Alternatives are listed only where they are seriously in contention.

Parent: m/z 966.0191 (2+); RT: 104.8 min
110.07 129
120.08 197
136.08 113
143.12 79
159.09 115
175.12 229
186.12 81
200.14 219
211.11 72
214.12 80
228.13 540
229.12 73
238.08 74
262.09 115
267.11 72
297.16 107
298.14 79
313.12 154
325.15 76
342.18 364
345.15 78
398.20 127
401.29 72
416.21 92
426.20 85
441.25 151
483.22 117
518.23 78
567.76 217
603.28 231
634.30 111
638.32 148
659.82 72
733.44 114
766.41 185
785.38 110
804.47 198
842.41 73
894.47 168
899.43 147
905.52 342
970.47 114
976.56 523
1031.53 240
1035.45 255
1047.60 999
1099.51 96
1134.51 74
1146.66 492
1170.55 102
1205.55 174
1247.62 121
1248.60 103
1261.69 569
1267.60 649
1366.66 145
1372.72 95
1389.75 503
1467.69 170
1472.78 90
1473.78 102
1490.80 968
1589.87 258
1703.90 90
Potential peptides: {"NLNVTQDVAATANAFLLR": "high, 99%"}
PTMs: none; Elemental formula: C84H139N25O27; Matched intensity: 60%; Backbone bonds with an ion: 13 of 17; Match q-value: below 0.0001; Precursor neutral mass: 1930.024 Da; Residues the ladder does not order: N1-L2, N13-F15
Peak labels:
m/z 120.08: F immonium
m/z 175.12: y1
m/z 186.12: int. NV-CO
m/z 200.14: a2
m/z 211.11: b2-NH3
m/z 214.12: int. NV
m/z 228.13: b2
m/z 325.15: b3-NH3
m/z 342.18: b3
m/z 401.29: y3
m/z 441.25: b4
m/z 733.44: y6
m/z 785.38: b7
m/z 804.47: y7
m/z 905.52: y8
m/z 976.56: y9
m/z 1047.60: y10
m/z 1146.66: y11
m/z 1261.69: y12
m/z 1366.66: b14-NH3
m/z 1372.72: y13-NH3
m/z 1389.75: y13
m/z 1472.78: y14-H2O
m/z 1473.78: y14-NH3
m/z 1490.80: y14
m/z 1589.87: y15
m/z 1703.90: y16
Probably mixed in: NM[Oxidation]ITGTSQADVALLVVPAEAGGFEGAFSK, 3+, precursor 966.15. Ions: b2 262.09, y6 638.32, y8 842.41, y9 899.43, y10 970.47, b10 1035.45, y11 1099.51, b11 1134.51, y12 1170.55, b12 1205.55, y13 1267.60

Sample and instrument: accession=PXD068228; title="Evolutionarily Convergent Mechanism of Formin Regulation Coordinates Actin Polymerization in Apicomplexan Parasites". The sample was taken from Toxoplasma gondii ME49. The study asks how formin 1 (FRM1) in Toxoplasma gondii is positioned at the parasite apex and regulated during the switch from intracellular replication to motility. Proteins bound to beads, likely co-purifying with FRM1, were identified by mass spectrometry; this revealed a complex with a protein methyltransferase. The sample: strain: ME49; extract: in-gel tryptic digest. Digestion enzyme: trypsin. The spectra were recorded on Orbitrap Eclipse.